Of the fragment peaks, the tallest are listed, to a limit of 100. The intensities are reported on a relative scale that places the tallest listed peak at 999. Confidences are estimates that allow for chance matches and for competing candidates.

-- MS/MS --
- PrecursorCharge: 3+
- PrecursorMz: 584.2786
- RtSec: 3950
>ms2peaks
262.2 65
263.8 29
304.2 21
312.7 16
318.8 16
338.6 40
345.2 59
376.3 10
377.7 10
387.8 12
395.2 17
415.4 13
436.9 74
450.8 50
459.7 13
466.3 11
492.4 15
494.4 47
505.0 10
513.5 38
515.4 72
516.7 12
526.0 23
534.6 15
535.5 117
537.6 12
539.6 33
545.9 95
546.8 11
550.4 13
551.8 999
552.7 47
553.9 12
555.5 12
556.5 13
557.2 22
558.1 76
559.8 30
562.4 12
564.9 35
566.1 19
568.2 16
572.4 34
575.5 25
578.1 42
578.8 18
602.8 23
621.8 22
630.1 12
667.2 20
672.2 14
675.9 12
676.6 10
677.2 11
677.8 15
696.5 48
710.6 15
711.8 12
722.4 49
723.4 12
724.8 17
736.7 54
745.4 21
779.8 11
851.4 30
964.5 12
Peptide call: (+229.16)-ARS(+79.97)YIETETESR
Posterior probability: 0.99
PTMs: a TMT 6/10/11-plex tag on the N-terminus and phosphorylation on S3 | Formula: C67[13C]4H117N19[15N]O29P | Mass error: +0.1 ppm | Matched intensity: 51% | Cleavages seen: 3 of 11 | Species: Mus musculus | Stretches of unproven order: A1-I5, T7-E10, S11-R12
Fragment ions:
262.2	y2
263.8	b3-H3PO4++
345.2	b4-H3PO4++
450.8	b5++
515.4	b6++
551.8	precursor-H3PO4+++
696.5	b10-H3PO4++
722.4	y6
723.4	y6 iso1
745.4	b10++
851.4	y7

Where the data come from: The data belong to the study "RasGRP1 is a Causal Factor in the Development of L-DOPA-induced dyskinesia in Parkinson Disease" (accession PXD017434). organism=Mus musculus. Conditions of this sample: material: striatum; treatment: L-DOPA; extract: phosphopeptide enrichment (Fe-NTA). The proteins had been digested by trypsin. Measured on Orbitrap Fusion (CID). Fragment masses are of low resolution, good to about 0.5 m/z.